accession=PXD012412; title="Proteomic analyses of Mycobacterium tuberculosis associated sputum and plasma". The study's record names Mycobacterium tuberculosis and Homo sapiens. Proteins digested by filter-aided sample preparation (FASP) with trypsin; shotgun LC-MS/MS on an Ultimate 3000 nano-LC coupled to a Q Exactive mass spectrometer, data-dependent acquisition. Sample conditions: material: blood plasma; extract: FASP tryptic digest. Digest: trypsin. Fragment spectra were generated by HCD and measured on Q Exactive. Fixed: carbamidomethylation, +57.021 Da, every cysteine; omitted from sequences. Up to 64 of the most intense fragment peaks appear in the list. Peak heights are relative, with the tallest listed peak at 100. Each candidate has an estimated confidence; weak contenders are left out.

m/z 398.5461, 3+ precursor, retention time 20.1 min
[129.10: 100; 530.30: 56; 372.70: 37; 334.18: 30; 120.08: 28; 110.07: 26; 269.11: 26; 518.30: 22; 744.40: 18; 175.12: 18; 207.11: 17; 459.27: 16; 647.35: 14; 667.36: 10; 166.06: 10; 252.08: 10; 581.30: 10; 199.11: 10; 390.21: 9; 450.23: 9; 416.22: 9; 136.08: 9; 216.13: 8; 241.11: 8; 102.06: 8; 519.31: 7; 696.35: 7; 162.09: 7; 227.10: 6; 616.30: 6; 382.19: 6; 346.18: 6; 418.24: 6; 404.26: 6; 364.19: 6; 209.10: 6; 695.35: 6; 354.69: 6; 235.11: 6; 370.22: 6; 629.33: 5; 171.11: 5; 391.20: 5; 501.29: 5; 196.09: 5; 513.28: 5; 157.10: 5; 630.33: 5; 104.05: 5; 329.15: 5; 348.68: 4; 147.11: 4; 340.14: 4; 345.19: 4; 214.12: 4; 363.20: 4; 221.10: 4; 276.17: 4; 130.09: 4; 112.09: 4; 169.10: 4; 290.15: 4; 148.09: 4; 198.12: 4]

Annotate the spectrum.
102.06 is Imm-E; 112.09 is Imm-R-NH3; 120.08 is Imm-F; 129.10 is y1-H2O; 130.09 is y1-NH3; 147.11 is y1; 198.12 is b2-H2O; 199.11 is b2-NH3; 216.13 is b2; 345.19 is b3-H2O; 363.20 is b3; 364.19 is y6-NH3^2+; 372.70 is y6^2+; 404.26 is y3; 416.22 is y7^2+; 450.23 is b4; 518.30 is y4; 629.33 is y5-H2O; 630.33 is y5-NH3; 647.35 is y5; 744.40 is y6

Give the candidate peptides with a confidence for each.
SKFSPENTRK 0.99

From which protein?
Antithrombin-III (SERPINC1, P01008, Homo sapiens), residues 259 to 268; it is shared, with other genes numbering 1.